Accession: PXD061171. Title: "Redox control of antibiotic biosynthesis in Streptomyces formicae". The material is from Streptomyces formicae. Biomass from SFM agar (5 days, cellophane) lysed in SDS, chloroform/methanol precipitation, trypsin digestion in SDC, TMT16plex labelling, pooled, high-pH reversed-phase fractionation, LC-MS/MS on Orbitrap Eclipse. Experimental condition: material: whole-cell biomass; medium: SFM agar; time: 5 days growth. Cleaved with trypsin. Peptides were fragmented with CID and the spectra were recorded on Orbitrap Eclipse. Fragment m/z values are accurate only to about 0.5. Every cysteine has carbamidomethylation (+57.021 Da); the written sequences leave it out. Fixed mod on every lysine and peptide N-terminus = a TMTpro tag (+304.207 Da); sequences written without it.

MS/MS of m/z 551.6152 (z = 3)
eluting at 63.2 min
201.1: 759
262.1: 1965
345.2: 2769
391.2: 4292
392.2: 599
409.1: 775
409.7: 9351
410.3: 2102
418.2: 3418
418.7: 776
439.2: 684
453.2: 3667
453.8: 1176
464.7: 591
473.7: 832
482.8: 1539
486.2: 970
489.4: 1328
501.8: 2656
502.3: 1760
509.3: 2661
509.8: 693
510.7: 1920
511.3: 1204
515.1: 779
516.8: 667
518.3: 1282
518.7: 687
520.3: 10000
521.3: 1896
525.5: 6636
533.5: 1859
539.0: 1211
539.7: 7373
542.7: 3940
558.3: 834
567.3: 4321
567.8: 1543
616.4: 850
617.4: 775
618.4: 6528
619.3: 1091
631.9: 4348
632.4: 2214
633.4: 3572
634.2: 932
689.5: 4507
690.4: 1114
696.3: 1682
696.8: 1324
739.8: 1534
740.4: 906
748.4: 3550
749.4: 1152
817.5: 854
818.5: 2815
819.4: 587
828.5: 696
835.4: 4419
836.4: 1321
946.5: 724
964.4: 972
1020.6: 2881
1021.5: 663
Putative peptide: IAEAESDLEESR - confident, 99%
Calculated mass: 1651.8225 Da | Mass error: +0.7 ppm | Intensity explained: 60% | Cleavages seen: 10 of 11 | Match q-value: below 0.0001 | Protein's organism: Streptomyces formicae
Labelled peaks:
262.1 → y2
391.2 → y3
520.3 → y4
633.4 → y5
748.4 → y6
835.4 → y7
418.2 → y7^2
964.4 → y8
482.8 → y8^2
518.3 → y9^2
489.4 → b2
689.5 → b4
818.5 → b5
453.2 → b6^2
1020.6 → b7
510.7 → b7^2
567.3 → b8^2
631.9 → b9^2
696.3 → b10^2
739.8 → b11^2
616.4 → y5-NH3
409.1 → y7-H2O^2
946.5 → y8-H2O
509.3 → y9-H2O^2
501.8 → b7-H2O^2
618.4 → b3 or y11^2
392.2 → y3+i
521.3 → y4+i
634.2 → y5+i
690.4 → b4+i
749.4 → y6+i
819.4 → b5+i
836.4 → y7+i
1021.5 → b7+i